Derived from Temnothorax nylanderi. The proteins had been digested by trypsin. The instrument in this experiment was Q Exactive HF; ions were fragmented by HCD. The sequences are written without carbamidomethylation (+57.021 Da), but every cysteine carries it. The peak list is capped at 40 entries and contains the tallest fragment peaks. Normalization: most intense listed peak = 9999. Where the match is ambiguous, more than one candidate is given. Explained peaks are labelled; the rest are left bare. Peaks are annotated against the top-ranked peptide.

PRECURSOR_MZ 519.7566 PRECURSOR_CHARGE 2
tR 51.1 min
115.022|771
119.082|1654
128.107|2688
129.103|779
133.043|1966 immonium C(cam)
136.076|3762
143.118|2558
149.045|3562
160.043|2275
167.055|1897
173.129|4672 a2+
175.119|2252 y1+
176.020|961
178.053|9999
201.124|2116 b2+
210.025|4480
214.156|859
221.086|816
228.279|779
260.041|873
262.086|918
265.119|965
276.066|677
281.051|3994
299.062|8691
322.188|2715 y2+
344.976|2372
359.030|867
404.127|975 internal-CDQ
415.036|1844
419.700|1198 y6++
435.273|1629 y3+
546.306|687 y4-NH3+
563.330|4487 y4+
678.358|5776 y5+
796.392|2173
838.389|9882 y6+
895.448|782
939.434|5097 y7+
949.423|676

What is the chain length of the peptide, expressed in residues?
It has 8 residues.

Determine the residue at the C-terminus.
R, that is, arginine.

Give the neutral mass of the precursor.
The neutral mass is 1037.499 Da, from (m/z − 1.00728) × 2.

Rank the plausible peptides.
#1 VTCDQIFR - firm

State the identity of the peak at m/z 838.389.
For m/z 838.389, the assignment is y6+: the last 6 residues (CDQIFR), charge 1+.

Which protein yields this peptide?
Alpha-tocopherol transfer protein-like (LOC112458855, A0A6J1QAS5, Temnothorax curvispinosus), residues 132 to 139 (not unique: other genes encoding it, 1).

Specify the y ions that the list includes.
y1, y2, y3, y4, y5, y6 and y7.